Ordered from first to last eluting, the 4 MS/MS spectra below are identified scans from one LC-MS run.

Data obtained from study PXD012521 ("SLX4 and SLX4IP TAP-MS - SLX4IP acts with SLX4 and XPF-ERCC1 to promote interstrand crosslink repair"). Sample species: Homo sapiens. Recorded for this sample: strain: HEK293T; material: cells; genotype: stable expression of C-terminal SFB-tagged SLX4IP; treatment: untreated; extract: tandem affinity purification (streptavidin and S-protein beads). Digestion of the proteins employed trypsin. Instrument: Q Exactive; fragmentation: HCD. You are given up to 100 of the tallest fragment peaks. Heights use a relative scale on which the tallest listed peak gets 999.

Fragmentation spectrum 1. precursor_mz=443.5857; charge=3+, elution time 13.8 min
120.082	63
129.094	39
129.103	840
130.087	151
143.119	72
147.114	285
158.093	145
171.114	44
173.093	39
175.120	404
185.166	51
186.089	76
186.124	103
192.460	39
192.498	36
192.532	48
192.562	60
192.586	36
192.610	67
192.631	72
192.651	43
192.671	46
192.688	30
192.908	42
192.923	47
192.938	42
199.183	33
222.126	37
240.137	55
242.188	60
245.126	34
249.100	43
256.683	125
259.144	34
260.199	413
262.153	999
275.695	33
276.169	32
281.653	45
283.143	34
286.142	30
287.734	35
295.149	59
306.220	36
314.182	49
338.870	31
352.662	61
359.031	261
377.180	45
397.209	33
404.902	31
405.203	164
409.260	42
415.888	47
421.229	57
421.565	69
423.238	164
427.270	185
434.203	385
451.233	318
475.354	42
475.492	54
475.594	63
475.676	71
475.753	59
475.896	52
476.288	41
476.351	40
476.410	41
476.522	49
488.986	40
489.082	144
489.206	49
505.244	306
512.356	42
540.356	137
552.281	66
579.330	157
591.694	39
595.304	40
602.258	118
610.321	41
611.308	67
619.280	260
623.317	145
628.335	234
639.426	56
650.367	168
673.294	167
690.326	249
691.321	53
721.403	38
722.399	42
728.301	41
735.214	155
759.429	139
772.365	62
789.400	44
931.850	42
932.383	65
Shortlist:
1. GKQLIVANAGDSR (99%)
Precursor neutral mass: 1327.735 Da; Order not fixed by the main ion series: G1-K2
Fragment assignments: 175.120 (y_1), 262.153 (y_2), 377.180 (y_3), 434.203 (y_4), 505.244 (y_5), 619.280 (y_6), 690.326 (y_7), 789.400 (y_8), 186.124 (b_2), 314.182 (b_3), 427.270 (b_4), 540.356 (b_5), 639.426 (b_6), 158.093 (y_1-NH3), 245.126 (y_2-NH3), 602.258 (y_6-NH3), 673.294 (y_7-NH3), 772.365 (y_8-NH3), 409.260 (b_4-H2O), 512.356 (a_5)

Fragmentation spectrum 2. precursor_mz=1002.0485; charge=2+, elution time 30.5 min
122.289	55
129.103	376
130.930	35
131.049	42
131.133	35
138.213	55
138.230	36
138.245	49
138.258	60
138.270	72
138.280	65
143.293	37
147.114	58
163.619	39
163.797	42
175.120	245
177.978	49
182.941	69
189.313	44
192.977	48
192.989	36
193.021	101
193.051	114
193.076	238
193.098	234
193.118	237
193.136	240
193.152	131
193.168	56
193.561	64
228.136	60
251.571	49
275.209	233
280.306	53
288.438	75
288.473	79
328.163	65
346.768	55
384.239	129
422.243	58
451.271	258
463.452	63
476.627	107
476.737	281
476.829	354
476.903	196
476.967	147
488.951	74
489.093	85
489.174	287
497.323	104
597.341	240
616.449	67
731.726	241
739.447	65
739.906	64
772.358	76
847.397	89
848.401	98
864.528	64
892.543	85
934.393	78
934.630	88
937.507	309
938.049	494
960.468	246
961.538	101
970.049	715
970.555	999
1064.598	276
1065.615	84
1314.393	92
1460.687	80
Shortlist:
1. LNRLPAAGVGDM[Oxidation]VM[Oxidation]ATVKK (90%)
Precursor neutral mass: 2002.082 Da; Order not fixed by the main ion series: L1-N2, P5-V9, G10-D11, M12-V17
Fragment assignments: 147.114 (y_1), 275.209 (y_2), 228.136 (b_2), 384.239 (b_3), 497.323 (b_4), 892.543 (b_9), 1064.598 (b_11), 129.103 (y_1-H2O), 970.049 (precursor-CH4SO(2+)), 970.555 (precursor-CH4SO(2+)+i)

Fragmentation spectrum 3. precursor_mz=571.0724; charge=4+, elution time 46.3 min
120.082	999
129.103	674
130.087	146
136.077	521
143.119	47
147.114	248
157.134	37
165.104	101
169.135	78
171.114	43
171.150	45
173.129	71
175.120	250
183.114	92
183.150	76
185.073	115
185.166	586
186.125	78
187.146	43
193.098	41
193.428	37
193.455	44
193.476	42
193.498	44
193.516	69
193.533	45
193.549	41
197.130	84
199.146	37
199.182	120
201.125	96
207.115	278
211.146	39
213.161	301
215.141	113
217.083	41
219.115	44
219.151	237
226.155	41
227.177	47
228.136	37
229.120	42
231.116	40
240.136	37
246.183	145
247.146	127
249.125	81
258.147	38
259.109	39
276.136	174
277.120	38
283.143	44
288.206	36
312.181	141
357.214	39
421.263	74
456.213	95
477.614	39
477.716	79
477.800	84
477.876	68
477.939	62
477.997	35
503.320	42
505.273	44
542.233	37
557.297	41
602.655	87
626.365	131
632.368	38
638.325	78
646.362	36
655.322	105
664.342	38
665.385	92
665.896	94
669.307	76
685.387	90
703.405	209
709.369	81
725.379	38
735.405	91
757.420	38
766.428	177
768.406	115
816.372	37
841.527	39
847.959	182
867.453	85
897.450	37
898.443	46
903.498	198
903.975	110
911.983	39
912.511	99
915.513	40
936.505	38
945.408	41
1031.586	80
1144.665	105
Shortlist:
1. IVVFQYSDGKLQTVAEKEVK (99%)
Precursor neutral mass: 2280.260 Da; Order not fixed by the main ion series: I1-V2, V3-F4, S7-D8, G9-K10, Q12-V14, K17-E18
Fragment assignments: 147.114 (y_1), 246.183 (y_2), 503.320 (y_4), 632.368 (y_5), 703.405 (y_6), 1031.586 (y_9), 1144.665 (y_10), 665.385 (y_12(2+)), 766.428 (y_14(2+)), 847.959 (y_15(2+)), 911.983 (y_16(2+)), 213.161 (b_2), 129.103 (y_1-H2O), 130.087 (y_1-NH3), 357.214 (y_3-H2O), 685.387 (y_6-H2O), 757.420 (y_14-H2O(2+)), 185.166 (a_2), 143.119 (int(VA-CO)), 171.114 (int(VA)), 171.150 (int(VV-CO)), 173.129 (int(TV-CO)), 183.114 (int(TV-H2O)), 186.125 (int(GK)), 199.146 (int(VV)), 201.125 (int(TV)), 219.151 (int(VF-CO)), 229.120 (int(EV)), 240.136 (int(EK-H2O)), 247.146 (int(VF)), 258.147 (int(EK)), 276.136 (int(FQ)), 120.082 (imm. F), 136.077 (imm. Y)

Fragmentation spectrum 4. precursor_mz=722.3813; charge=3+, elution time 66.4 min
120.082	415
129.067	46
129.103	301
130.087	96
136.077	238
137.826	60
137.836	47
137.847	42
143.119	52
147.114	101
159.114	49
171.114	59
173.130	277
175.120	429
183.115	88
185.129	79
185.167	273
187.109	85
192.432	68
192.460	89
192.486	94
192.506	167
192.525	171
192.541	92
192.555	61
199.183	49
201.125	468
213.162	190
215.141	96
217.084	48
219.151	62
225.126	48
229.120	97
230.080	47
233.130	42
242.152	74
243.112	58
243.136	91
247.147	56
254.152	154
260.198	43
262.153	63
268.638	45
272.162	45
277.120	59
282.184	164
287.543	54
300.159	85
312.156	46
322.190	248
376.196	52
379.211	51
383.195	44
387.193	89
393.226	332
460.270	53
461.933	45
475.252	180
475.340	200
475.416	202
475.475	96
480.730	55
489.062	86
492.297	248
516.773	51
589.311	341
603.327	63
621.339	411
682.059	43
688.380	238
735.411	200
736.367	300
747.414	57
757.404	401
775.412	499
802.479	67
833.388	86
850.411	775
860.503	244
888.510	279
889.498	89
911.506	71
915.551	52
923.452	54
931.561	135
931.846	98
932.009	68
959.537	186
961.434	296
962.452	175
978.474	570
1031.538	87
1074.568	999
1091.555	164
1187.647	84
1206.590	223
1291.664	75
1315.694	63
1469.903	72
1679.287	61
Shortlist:
1. GRVFEVSLADLQNDEVAFR (99%)
Precursor neutral mass: 2164.122 Da; Order not fixed by the main ion series: G1-F4
Fragment assignments: 175.120 (y_1), 322.190 (y_2), 393.226 (y_3), 492.297 (y_4), 621.339 (y_5), 736.367 (y_6), 850.411 (y_7), 978.474 (y_8), 1091.555 (y_9), 1206.590 (y_10), 460.270 (b_4), 589.311 (b_5), 688.380 (b_6), 775.412 (b_7), 888.510 (b_8), 959.537 (b_9), 1074.568 (b_10), 1187.647 (b_11), 1315.694 (b_12), 376.196 (y_3-NH3), 603.327 (y_5-H2O), 833.388 (y_7-NH3), 961.434 (y_8-NH3), 480.730 (y_8-H2O(2+)), 757.404 (b_7-H2O), 379.211 (b_7-H2O(2+)), 860.503 (a_8), 143.119 (int(VA-CO)), 159.114 (int(VS-CO)), 171.114 (int(VA)), 173.130 (int(SL-CO)), 183.115 (int(SL-H2O)), 185.129 (int(LA)), 187.109 (int(VS)), 201.125 (int(SL)), 219.151 (int(VF-CO)), 229.120 (int(EV)), 230.080 (int(ND)), 242.152 (int(LQ)), 243.112 (int(QN)), 247.147 (int(VF)), 254.152 (int(SLA-H2O)), 272.162 (int(SLA)), 277.120 (int(FE)), 300.159 (int(LAD)), 387.193 (int(SLAD)), 120.082 (imm. F)